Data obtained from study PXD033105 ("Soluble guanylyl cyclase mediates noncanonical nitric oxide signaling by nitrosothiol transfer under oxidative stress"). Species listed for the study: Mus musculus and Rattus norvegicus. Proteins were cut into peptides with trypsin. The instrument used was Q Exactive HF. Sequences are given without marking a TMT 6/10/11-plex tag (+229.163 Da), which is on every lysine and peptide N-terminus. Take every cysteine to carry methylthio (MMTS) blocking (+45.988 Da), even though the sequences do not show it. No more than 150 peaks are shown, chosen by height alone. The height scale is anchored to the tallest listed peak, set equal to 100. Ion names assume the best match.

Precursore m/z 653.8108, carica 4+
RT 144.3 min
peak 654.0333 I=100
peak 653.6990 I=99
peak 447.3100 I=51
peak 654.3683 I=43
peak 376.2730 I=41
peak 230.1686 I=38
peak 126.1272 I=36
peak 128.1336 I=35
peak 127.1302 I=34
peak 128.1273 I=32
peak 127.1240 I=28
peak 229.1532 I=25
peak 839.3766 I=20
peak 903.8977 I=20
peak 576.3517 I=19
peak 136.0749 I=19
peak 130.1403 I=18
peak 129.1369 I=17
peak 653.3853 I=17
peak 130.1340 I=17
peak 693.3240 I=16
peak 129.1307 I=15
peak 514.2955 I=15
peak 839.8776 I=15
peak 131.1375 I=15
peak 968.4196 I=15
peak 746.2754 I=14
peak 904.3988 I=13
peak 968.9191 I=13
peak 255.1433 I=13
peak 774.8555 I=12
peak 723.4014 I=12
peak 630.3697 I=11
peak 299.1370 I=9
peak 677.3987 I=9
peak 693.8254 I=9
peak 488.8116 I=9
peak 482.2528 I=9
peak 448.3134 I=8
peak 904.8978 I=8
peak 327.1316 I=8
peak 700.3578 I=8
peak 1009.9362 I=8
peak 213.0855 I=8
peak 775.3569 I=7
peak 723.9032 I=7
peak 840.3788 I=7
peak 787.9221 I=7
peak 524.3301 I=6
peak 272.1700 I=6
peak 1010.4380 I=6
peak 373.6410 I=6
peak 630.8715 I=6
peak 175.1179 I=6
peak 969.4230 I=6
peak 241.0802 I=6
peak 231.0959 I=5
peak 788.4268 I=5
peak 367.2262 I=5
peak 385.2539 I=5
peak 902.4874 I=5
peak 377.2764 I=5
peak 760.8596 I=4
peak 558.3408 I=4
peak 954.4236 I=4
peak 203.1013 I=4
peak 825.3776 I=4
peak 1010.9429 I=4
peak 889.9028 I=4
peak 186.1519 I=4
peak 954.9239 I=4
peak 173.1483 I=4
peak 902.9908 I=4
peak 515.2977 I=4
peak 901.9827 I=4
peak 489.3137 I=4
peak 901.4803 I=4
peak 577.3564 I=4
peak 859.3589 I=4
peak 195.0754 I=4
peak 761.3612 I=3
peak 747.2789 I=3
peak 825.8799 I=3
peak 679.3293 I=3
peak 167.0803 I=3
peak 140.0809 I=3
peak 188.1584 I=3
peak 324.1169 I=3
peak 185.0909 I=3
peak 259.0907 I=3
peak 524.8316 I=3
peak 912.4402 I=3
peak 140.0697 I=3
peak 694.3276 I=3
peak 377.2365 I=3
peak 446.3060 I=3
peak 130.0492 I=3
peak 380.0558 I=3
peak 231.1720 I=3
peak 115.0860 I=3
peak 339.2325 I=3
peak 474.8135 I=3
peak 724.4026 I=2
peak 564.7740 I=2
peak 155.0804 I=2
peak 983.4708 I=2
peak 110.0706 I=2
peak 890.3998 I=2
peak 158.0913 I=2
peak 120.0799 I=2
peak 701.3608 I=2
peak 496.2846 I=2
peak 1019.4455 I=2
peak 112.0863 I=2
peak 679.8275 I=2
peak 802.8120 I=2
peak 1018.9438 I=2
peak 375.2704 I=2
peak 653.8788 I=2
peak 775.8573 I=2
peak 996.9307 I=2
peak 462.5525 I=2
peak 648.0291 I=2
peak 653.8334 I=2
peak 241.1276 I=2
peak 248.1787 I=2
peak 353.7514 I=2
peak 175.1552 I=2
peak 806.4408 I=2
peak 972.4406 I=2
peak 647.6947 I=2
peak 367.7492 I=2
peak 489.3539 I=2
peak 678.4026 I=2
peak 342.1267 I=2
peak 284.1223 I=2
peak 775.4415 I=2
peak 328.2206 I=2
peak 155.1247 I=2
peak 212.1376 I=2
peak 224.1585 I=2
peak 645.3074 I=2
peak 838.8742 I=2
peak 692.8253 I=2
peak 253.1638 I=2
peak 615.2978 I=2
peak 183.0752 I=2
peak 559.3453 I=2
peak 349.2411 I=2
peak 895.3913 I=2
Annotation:
y1+ +K 376.27
y2+ +A 447.31
y2++ 224.16
y3+ +E 576.35
y4+ +T 677.40
y5+ +E 806.44
b1+ +H 367.23
b2+ +D 482.25
b4+ +CD 746.28
b4++ 373.64
b5+ +L 859.36
b6+ +L 972.44
b7++ +R 564.77
b9++ +EQ 693.32
b9+++ 462.55
b10++ +Y 774.86
b11++ +E 839.38
b12++ +E 903.90
b13++ +E 968.42
b14++ +T 1018.94
y3-H2O+ 558.34
b6-H2O+ 954.42
b12-NH3++ 895.39
b14-H2O++ 1009.94
a1+ 339.23
int(ET-CO) 203.10
int(ET-H2O) 213.09
int(ET) 231.10
int(EE-H2O) 241.08
int(EE) 259.09
int(DCD) 380.06
imm(H) 110.07
imm(R-NH3) 112.09
imm(Y) 136.07
intact tag 230.17
tag reporter 126.13
tag reporter 127.12
tag reporter 127.13
tag reporter 128.13
tag reporter 128.13
tag reporter 129.13
tag reporter 129.14
tag reporter 130.13
tag reporter 130.14
tag reporter 131.14
intact tag 13C 231.17
y1+ 13C 377.28
y2+ 13C 448.31
y3-H2O+ 13C 559.35
y3+ 13C 577.36
y4+ 13C 678.40
b9++ 13C 693.83
b9++ 13C2 694.33
b4+ 13C 747.28
b10++ 13C 775.36
b10++ 13C2 775.86
b11++ 13C 839.88
b11++ 13C2 840.38
b12++ 13C 904.40
b12++ 13C2 904.90
b13++ 13C 968.92
b13++ 13C2 969.42
b14-H2O++ 13C 1010.44
b14-H2O++ 13C2 1010.94
b14++ 13C 1019.45
Best match: HDCDLLREQYEEETEAK (99%)
Calculated monoisotopic mass: 2611.2300 Da | Bonds covered: 14 of 16 | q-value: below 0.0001